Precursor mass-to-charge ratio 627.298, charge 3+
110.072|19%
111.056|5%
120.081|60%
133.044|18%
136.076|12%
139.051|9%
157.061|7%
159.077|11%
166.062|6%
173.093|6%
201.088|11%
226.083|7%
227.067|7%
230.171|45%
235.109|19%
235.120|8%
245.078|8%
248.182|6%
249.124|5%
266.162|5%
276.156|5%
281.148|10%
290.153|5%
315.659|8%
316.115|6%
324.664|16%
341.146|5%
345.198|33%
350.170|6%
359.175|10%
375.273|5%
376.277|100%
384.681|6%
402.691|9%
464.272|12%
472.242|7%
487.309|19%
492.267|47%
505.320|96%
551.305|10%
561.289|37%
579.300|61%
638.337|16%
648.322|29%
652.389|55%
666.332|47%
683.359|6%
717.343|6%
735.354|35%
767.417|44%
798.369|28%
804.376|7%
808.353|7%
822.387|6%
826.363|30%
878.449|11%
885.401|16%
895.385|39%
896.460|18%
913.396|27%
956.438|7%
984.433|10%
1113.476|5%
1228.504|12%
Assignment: (+229.16)-N(+0.98)FSSC(+57.02)SAEDFEK(+229.16) (confidence 0.99)
Modifications: a TMT 6/10/11-plex tag on the N-terminus, deamidation on N1, carbamidomethylation on C5 and a TMT 6/10/11-plex tag on K12
Molecular formula: C75[13C]8H124N16[15N]2O29S
Intensity explained: 81%
Bonds covered: 11 of 11
Source protein: Disintegrin and metalloproteinase domain-containing protein 9 (Adam9, Q61072)
Position in protein: 381-392
Peaks accounted for: 120.08 Imm-F, 133.04 Imm-C(cam), 159.08 int SA, 173.09 int AE-CO, 201.09 int AE, 227.07 int ED-H2O, 230.17 cleaved tag, 235.11 int FS, 245.08 int ED, 316.12 int AED, 345.20 b(1), 376.28 y(1), 464.27 a(2), 487.31 y(2)-H2O, 492.27 b(2), 505.32 y(2), 551.31 a(3), 561.29 b(3)-H2O, 579.30 b(3), 638.34 a(4), 648.32 b(4)-H2O, 652.39 y(3), 666.33 b(4), 767.42 y(4), 798.37 a(5), 808.35 b(5)-H2O, 826.36 b(5), 878.45 y(5)-H2O, 885.40 a(6), 895.39 b(6)-H2O, 896.46 y(5), 913.40 b(6), 956.44 a(7), 984.43 b(7), 1113.48 b(8), 1228.50 b(9)

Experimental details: The sample was prepared from Mus musculus. Sample conditions: strain: C57BL/6J; material: pancreatic islets.